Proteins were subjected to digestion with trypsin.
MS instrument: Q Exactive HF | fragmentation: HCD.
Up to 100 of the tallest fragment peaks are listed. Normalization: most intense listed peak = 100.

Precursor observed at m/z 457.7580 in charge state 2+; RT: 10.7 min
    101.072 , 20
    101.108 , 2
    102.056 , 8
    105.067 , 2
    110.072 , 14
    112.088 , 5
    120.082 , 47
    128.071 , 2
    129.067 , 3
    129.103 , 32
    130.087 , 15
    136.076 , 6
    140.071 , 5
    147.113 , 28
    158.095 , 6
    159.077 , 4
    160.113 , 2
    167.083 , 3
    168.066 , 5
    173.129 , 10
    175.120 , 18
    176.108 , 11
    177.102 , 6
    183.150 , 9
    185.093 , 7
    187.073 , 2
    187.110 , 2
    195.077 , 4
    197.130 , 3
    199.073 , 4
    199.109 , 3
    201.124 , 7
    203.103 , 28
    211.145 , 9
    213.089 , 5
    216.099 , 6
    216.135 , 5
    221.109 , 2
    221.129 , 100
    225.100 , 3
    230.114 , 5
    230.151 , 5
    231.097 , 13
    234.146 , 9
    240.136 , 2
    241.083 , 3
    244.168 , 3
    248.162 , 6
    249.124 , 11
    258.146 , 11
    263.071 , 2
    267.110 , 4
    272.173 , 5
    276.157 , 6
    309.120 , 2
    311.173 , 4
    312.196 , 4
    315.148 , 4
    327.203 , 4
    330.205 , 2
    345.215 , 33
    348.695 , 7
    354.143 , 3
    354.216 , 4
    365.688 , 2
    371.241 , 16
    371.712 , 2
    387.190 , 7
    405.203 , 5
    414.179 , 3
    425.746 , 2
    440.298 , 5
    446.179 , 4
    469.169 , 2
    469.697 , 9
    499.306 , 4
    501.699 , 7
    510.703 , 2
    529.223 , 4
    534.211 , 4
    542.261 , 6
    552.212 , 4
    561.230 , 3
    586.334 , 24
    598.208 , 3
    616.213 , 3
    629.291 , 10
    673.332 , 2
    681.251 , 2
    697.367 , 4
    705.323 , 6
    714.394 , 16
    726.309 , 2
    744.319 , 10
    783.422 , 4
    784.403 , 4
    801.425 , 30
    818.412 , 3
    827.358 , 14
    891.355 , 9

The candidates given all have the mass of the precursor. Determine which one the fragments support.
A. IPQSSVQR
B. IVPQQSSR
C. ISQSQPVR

C
Matched b and y ions by option: 3 for A, 2 for B and 7 for C.

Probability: 0.99
Peak identities:
101.072  immonium Q
112.088  immonium R-NH3
158.095  y1-NH3
173.129  a2
175.120  y1
201.124  b2
311.173  b3-H2O
348.695  y6-H2O^2+
354.216  y3-NH3
371.241  y3
499.306  y4
586.334  y5
697.367  y6-NH3
714.394  y6
783.422  y7-H2O
784.403  y7-NH3
801.425  y7
Apparently also in the isolation window: TFTEM(ox)DSHEEK/3 at m/z 457.19, with y1 147.113, b2 249.124, y2 276.157, y3 405.203, y4 542.261, y5 629.291, y6 744.319, y7 891.355